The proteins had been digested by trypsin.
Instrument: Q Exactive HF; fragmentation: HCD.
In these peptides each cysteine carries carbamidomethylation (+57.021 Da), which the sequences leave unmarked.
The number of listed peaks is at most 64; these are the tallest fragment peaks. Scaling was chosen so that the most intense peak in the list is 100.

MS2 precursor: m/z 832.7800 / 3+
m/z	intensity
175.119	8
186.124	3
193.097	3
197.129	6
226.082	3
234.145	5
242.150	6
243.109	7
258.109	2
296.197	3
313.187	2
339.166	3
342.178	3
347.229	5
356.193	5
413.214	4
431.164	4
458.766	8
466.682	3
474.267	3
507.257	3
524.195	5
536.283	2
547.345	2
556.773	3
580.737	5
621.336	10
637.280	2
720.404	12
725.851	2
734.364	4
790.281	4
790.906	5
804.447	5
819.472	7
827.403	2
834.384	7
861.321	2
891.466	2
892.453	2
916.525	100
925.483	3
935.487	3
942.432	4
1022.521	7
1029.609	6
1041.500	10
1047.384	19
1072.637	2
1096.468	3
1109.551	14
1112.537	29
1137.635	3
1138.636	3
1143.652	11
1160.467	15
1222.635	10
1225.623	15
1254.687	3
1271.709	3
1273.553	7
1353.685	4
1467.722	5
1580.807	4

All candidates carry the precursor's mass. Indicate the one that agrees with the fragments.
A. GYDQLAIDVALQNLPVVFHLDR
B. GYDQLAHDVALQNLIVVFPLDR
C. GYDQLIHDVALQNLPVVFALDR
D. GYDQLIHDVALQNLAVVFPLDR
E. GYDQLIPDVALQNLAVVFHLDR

Option: C; peptide: GYDQLIHDVALQNLPVVFALDR. Matched b and y ions: 2 for A, 3 for B, 21 for C, 19 for D and 2 for E.

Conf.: confident
Assigned peaks:
y8 916.525
b10 1112.537
b11 1225.623
y6 720.404
y10 1143.652
b9 1041.500
y5 621.336
y1 175.119
y8 2+ 458.766
int QN 243.109
y7 819.472
y9 1029.609
int PV 197.129
int QL 242.150
b14 2+ 790.906
int LQN 356.193
b13 1467.722
b14 1580.807
b8 942.432
b13 2+ 734.364
b12 1353.685
y4 474.267
y11 1271.709
int PVV 296.197
b10 2+ 556.773
a2 193.097
y11-NH3 1254.687
b13-NH3 2+ 725.851
int ALQ 313.187
b7 827.403